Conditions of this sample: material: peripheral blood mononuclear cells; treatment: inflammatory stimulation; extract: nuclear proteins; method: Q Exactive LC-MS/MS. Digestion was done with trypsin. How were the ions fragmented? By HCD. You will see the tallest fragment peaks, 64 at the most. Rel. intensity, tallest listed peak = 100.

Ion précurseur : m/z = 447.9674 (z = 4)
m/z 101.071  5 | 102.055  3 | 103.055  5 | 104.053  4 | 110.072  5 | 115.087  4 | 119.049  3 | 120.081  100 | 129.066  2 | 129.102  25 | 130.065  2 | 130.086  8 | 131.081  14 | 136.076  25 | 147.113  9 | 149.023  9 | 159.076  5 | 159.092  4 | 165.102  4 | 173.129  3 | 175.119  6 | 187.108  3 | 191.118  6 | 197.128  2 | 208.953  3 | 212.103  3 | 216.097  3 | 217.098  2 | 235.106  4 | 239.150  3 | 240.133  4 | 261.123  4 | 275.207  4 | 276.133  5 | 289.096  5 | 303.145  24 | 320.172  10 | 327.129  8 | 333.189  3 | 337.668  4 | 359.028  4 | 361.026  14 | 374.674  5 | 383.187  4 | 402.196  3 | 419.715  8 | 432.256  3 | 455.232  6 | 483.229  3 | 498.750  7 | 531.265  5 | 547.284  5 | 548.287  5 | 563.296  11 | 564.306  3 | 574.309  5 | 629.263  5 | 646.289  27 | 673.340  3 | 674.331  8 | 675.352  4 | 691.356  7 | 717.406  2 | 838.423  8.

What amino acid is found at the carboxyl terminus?
Residue: lysine (K).

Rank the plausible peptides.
{"YRPNDFSAFQC(cam)QKK": "99%"}

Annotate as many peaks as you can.
120.081 [imm. F]; 646.289 [b5]; 136.076 [imm. Y]; 129.102 [y1-H2O]; 303.145 [b2-NH3]; 131.081 [int. SA-CO]; 563.296 [y4]; 320.172 [b2]; 147.113 [y1]; 327.129 [int. PND]; 674.331 [y5-NH3]; 130.086 [y1-NH3]; 419.715 [y6²⁺]; 838.423 [y6]; 691.356 [y5]; 498.750 [y8²⁺]; 455.232 [y7²⁺]; 276.133 [int. FQ]; 101.071 [imm. Q]; 531.265 [b4]; 159.076 [int. SA]; 629.263 [b5-NH3]; 289.096 [int. QC(cam)]; 275.207 [y2]; 235.106 [int. FS]; 337.668 [y5-NH3²⁺]; 212.103 [int. PN]; 483.229 [int. RPND]; 217.098 [int. FS-H2O]

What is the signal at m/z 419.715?
m/z 419.715 is labelled y6²⁺, which refers to the last 6 residues (FQCQKK), charge 2+.

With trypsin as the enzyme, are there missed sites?
1 skipped, after K13.

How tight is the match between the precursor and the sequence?
We calculate m/z 447.9676, so the error is -0.5 ppm.

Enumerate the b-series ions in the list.
b2, b4 and b5.